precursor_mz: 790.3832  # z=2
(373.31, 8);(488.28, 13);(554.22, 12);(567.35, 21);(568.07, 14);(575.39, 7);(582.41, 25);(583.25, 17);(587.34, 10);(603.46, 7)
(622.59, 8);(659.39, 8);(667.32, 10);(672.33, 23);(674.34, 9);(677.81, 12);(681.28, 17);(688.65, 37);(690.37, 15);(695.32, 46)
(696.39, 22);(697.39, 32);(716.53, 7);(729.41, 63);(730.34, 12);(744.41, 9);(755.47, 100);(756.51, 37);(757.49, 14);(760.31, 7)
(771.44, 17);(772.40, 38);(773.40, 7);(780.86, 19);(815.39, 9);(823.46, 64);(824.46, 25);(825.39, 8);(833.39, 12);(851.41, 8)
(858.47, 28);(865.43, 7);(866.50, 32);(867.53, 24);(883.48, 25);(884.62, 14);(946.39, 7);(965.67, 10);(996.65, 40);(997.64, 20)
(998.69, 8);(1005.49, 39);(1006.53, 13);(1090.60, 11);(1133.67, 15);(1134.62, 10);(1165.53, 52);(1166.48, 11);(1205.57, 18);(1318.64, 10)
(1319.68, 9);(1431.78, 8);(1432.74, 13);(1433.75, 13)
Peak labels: {"y6": 672.33, "y7": 729.41, "y8": 858.47, "y9": 1005.49, "y10": 1165.53, "y12++": 690.37, "b7": 851.41, "b13": 1433.75, "b7-H2O": 833.39, "y7 iso1": 730.34, "y9 iso1": 1006.53, "y10 iso1": 1166.48}
Sequence: LSTLC(cam)FEGPDEALK
Estimated confidence: 0.99
Elemental formula: C69H110N16O24S; Precursor mass error: -5.1 ppm; Share of listed intensity explained: 23%; Bonds covered: 7 of 13; Source protein: Malonyl CoA-acyl carrier protein transacylase (BHS09_23630, A0AAE6G2D1); Protein's organism: Myxococcus xanthus

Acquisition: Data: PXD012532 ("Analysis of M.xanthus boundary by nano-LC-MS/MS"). The sample under study is from Myxococcus xanthus DK 1622. Recorded for this sample: strain: DK1622; material: colony cells from interaction zone; medium: CTT agar (1.5%); pairing: wild type with wild type (non-boundary); genotype: wild type. Digest: trypsin. The instrument in this experiment was LTQ Orbitrap Velos; ions were fragmented by CID. MS2 resolution: low (0.5 m/z tolerance).